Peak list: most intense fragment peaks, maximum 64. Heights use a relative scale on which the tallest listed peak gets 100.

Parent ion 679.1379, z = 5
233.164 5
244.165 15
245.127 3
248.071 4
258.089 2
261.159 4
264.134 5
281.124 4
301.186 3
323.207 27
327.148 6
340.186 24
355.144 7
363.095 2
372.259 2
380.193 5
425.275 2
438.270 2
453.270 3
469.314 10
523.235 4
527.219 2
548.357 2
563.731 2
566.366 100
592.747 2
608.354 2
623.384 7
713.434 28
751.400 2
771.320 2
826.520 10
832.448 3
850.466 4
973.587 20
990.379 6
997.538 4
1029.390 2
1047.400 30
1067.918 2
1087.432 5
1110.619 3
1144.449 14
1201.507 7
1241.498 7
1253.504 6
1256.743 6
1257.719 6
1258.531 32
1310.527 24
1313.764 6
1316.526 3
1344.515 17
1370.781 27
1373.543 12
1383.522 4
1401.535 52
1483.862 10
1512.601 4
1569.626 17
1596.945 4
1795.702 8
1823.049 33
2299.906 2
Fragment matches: internal FL-28 = 233.164, y(2) = 244.165, internal FP = 245.127, b(2) = 248.071, internal C(cam)P = 258.089, internal FL = 261.159, internal PPK = 323.207, internal PEL = 340.186, internal C(cam)PP = 355.144, b(3) = 363.095, y(3) = 372.259, internal PELL = 453.270, y(4) = 469.314, internal PPC(cam)PA = 523.235, b(9)-18^2 = 563.731, y(5) = 566.366, y(17)^3 = 608.354, y(6) = 713.434, y(7) = 826.520, y(8) = 973.587, b(8)-18 = 1029.390, b(8) = 1047.400, b(9) = 1144.449, b(10) = 1241.498, y(11) = 1256.743, y(12) = 1313.764, y(13) = 1370.781, a(11) = 1373.543, b(11)-18 = 1383.522, b(11) = 1401.535, y(14) = 1483.862, b(13) = 1569.626, y(15) = 1596.945, b(15) = 1795.702, y(17) = 1823.049
First choice: SC(cam)DKTH(cam)TC(cam)PPC(cam)PAPELLGGPSVFLFPPKPK (prob. 35%) or SC(cam)DK(cam)THTC(cam)PPC(cam)PAPELLGGPSVFLFPPKPK (prob. 25%) or (cam)-SC(cam)DKTHTC(cam)PPC(cam)PAPELLGGPSVFLFPPKPK (prob. 10%) or none of these (prob. 30%)
The peaks do not settle the modification site.

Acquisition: The sample was prepared from Homo sapiens. Experimental condition: material: cerebrospinal fluid. Protein cleavage by trypsin. The instrument used was Q Exactive. Note that fragments of known charge are reported as if singly charged.